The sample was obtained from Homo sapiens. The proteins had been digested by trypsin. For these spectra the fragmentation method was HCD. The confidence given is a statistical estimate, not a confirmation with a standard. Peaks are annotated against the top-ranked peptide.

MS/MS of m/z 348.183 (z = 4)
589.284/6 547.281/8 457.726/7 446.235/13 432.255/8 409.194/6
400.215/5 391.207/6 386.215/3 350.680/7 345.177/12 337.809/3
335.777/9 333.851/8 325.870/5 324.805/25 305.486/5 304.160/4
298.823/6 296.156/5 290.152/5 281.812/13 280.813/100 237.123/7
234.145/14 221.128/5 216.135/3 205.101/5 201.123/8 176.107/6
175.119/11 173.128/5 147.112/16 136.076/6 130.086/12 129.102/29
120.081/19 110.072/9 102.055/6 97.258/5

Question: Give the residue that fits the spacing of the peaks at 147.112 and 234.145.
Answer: The separation is 87.033, consistent with serine (S) at residue mass 87.032.

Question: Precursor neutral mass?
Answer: Result 1388.703 Da; calc: (m/z − 1.00728) × 4.

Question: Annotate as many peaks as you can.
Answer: [(147.112, "y1"), (234.145, "y2"), (296.156, "y5²⁺"), (409.194, "b3"), (205.101, "b3²⁺"), (350.680, "b5²⁺"), (400.215, "b6²⁺"), (457.726, "b7²⁺"), (305.486, "b7³⁺"), (129.102, "y1-H2O"), (130.086, "y1-NH3"), (216.135, "y2-H2O"), (345.177, "y3-H2O"), (391.207, "b6-H2O²⁺"), (102.055, "imm. E"), (110.072, "imm. H"), (136.076, "imm. Y")]

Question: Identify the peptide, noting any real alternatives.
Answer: HRDYKVDLESK (0.99)

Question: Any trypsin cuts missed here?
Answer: 2, located after R2 and K5.

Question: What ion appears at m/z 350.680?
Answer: For m/z 350.680, the assignment is b5²⁺: the first 5 residues (HRDYK), charge 2+.

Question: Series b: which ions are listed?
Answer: b3, b5, b6 and b7.